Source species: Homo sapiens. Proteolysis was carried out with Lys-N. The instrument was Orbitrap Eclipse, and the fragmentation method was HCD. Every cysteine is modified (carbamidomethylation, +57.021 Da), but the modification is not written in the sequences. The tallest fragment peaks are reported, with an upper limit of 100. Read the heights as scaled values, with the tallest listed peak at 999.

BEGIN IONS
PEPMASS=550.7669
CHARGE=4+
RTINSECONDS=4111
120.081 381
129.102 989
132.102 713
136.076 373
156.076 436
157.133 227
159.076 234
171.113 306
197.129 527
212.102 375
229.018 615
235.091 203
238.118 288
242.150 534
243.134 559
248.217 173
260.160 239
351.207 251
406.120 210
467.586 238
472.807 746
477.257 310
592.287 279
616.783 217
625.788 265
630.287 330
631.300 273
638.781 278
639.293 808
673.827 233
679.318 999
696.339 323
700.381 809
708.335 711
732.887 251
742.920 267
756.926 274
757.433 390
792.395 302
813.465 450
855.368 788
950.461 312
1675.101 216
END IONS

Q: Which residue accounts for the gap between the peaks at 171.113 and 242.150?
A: The step is 71.037; alanine (A) has residue mass 71.037 and matches it.

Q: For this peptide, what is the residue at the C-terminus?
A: Histidine [H].

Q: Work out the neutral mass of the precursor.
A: Using (m/z − 1.00728) × 4, the mass is 2199.038 Da.

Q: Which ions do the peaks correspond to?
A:
y1 156.076
y4 477.257
y5 592.287
y6 679.318
y7 792.395
y9 950.461
b2 171.113
b3 242.150
b7 708.335
b8 855.368
b12++ 625.788
b12-H2O++ 616.783

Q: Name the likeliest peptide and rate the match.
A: AVAHVDDM[Oxidation]PNALSALSDLHAH
Probability: 99%